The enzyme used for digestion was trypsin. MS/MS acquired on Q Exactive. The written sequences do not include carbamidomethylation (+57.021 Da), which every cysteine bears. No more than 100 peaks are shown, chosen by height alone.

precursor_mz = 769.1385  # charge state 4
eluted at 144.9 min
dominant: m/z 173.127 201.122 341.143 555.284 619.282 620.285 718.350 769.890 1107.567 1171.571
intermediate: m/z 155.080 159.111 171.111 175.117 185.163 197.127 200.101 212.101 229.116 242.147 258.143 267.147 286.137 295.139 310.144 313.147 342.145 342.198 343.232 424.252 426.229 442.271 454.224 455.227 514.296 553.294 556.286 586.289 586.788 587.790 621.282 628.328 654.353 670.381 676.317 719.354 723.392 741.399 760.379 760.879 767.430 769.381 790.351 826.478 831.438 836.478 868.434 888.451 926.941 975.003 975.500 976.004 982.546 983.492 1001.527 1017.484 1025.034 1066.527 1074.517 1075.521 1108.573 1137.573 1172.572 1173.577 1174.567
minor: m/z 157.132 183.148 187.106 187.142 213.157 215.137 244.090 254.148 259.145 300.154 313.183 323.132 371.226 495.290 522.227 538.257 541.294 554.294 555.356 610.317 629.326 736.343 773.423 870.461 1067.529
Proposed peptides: {"TVGLAADLLQSM(+15.99)GMSVAQLPGGEIVPAM(+15.99)ER": "55%", "TVGLAADLLQSMGM(+15.99)SVAQLPGGEIVPAM(+15.99)ER": "45%"}
These differ only in where the modification sits.
Explained peaks, taking the likeliest candidate: y1+ +R at 175.117; y4+ +AM(+15.99)E at 522.227; y5+ +P at 619.282; y5++ at 310.144; y6+ +V at 718.350; y7+ +I at 831.438; y9+ +GE at 1017.484; y10+ +G at 1074.517; y11+ +P at 1171.571; y11++ at 586.289; b2+ +TV at 201.122; b3+ +G at 258.143; b4+ +L at 371.226; b7+ +AAD at 628.328; b8+ +L at 741.399; b10+ +LQ at 982.546; y5-CH4SO+ at 555.284; y6-CH4SO+ at 654.353; y7-CH4SO+ at 767.430; y11-CH4SO+ at 1107.567; b5-H2O+ at 424.252; b6-H2O+ at 495.290; b7-H2O+ at 610.317; b8-H2O+ at 723.392; b9-H2O+ at 836.478; a2+ at 173.127; a4+ at 343.232; PGG internal at 212.101; GLA internal at 242.147; GGE internal at 244.090; ADL internal at 300.154; AQL internal at 313.183; PGGE internal at 341.143; DLL internal at 342.198; PGGEI internal at 454.224; PGGEIV internal at 553.294; b3+ isotope at 259.145; PGGE internal isotope at 342.145; PGGEI internal isotope at 455.227; PGGEIV internal isotope at 554.294; y5-CH4SO+ isotope at 556.286; y11++ isotope at 586.788; y5+ isotope at 620.285; y5+ 2nd isotope at 621.282; y6+ isotope at 719.354; y10+ isotope at 1075.521; y11-CH4SO+ isotope at 1108.573; y11+ isotope at 1172.572; y11+ 2nd isotope at 1173.577